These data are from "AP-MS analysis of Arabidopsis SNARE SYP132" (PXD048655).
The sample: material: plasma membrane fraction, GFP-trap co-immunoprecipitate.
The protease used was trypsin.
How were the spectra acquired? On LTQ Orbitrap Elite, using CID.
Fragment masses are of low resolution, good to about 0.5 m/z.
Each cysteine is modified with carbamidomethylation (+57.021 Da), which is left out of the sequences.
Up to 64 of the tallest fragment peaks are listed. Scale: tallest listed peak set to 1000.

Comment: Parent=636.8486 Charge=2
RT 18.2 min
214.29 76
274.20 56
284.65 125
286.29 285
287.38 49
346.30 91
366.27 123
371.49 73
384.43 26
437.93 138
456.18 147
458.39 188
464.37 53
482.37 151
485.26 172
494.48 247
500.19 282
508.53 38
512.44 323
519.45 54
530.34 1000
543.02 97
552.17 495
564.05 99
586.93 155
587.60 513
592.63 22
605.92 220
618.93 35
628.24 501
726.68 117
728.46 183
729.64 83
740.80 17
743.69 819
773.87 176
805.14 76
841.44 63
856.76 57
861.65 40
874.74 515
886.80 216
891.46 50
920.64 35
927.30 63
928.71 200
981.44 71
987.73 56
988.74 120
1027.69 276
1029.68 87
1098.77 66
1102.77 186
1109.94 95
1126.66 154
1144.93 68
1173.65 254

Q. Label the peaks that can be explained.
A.
mz,ion
346.30,y3
530.34,y5
874.74,y8
437.93,y8^2+
987.73,y9
494.48,y9^2+
1102.77,y10
552.17,y10^2+
1173.65,y11
286.29,b3
743.69,b7
464.37,b9^2+
1126.66,b11
564.05,b11^2+
512.44,y5-H2O
856.76,y8-H2O
482.37,b5-H2O
371.49,a4
1098.77,a11
500.19,b5 or b10^2+
587.60,y11^2+ or b6
628.24,p-H2O^2+

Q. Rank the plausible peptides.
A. VADITSRPSAQK (0.99)

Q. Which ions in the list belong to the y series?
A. y3, y5, y8, y9, y10 and y11.

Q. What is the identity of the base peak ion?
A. Assignment for m/z 530.34: y5, i.e. the last 5 residues (PSAQK), charge 1+.

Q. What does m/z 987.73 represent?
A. The m/z 987.73 peak is y9, meaning the last 9 residues (ITSRPSAQK), charge 1+.